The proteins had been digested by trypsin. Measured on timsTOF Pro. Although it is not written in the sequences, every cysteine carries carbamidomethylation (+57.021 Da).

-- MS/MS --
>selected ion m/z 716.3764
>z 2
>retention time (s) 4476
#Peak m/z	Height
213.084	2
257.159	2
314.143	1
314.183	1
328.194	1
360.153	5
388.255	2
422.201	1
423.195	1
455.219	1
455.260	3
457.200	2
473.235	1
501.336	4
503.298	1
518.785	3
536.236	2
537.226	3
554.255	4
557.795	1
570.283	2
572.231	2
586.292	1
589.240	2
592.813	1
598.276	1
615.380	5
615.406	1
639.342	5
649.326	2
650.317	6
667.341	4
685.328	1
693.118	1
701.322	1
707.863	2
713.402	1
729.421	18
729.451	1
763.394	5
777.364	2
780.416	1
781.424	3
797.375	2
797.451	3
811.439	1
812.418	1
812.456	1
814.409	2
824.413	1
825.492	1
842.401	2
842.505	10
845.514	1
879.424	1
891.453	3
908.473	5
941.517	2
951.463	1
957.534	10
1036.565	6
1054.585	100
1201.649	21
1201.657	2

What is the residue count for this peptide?
It has 12 residues.

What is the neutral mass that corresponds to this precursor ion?
1430.738 Da [(m/z − 1.00728) × 2].

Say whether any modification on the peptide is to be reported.
No.

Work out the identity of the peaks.
388.255	y_3 +LQK
501.336	y_4 +L
615.380	y_5 +N
729.421	y_6 +N
842.505	y_7 +I
957.534	y_8 +D
1054.585	y_9 +P
1201.657	y_10 +F
257.159	y_2-H2O
1036.565	y_9-H2O
518.785	y_9-H2O++
592.813	y_10-NH3++
213.084	b_2-H2O
360.153	b_3-H2O
457.200	b_4-H2O
572.231	b_5-H2O
707.863	parent-NH3++
455.260	int(INNL)
473.235	int(FPDI)
554.255	int(PDINN)
667.341	int(PDINNL)

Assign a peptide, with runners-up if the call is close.
ETFPDINNLLQK
ID confidence: 99%

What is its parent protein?
Complement component C3-3 (Q98977, Oncorhynchus mykiss), residues 262 to 273.

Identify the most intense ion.
m/z 1054.585 is labelled y_9, which refers to the last 9 residues (PDINNLLQK), charge 1+.